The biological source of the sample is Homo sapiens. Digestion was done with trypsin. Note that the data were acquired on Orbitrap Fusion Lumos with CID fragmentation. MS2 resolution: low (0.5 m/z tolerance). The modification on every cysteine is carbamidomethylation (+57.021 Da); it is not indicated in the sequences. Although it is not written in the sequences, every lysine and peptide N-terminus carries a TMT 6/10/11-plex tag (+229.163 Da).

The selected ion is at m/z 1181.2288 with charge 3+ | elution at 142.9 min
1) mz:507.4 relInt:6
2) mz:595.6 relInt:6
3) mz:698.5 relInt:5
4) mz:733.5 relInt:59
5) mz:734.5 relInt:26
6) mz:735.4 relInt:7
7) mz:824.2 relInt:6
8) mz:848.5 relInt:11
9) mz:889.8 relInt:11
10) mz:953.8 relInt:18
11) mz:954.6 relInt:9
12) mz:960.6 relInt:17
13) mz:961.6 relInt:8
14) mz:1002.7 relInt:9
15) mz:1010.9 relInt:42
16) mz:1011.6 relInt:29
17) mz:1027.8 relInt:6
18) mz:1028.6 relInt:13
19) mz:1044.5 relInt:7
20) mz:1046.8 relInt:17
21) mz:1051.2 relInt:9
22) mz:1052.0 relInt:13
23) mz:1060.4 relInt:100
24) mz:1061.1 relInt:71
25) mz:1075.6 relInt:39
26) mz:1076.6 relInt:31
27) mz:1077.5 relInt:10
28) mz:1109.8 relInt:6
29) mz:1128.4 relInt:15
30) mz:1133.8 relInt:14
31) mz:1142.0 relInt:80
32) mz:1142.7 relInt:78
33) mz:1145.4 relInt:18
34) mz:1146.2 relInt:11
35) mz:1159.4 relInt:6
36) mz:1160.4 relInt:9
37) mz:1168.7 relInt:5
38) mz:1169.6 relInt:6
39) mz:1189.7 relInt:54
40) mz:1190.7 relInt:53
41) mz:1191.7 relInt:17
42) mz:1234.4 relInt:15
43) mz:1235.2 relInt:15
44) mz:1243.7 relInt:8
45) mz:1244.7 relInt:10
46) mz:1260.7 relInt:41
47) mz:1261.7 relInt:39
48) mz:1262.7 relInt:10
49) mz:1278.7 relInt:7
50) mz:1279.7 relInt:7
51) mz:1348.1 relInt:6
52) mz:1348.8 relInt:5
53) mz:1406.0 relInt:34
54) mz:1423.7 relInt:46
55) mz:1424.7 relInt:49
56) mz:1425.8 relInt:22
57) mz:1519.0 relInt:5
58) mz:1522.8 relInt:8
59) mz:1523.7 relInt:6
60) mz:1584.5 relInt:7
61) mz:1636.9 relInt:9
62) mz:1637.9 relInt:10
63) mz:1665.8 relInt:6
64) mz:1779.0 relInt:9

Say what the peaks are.
| m/z | ion |
|---|---|
| 1060.4 | b17^2 |
| 1142.0 | b18^2 |
| 733.5 | y4 |
| 1189.7 | y8 |
| 1424.7 | y10 13C |
| 1423.7 | y10 |
| 1010.9 | b16^2 |
| 1260.7 | y9 |
| 1261.7 | y9 13C |
| 1075.6 | b7 |
| 1076.6 | b7 13C |
| 734.5 | y4 13C |
| 953.8 | b15^2 |
| 960.6 | b6 |
| 1234.4 | y20^2 |
| 889.8 | b14^2 |
| 848.5 | y5 |
| 1637.9 | y12 13C |
| 1051.2 | b17-18^2 |
| 1636.9 | y12 |
| 1243.7 | b9 |
| 961.6 | b6 13C |
| 1522.8 | y11 |
| 1523.7 | y11 13C |
| 507.4 | y2 |
| 824.2 | b13-18^2 |
| 595.6 | y8^2 |
| 698.5 | b4 |

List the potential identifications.
AHFIM(+15.99)DDPAGNSYLQNVYAPEDDPEMK
Estimated probability: 0.99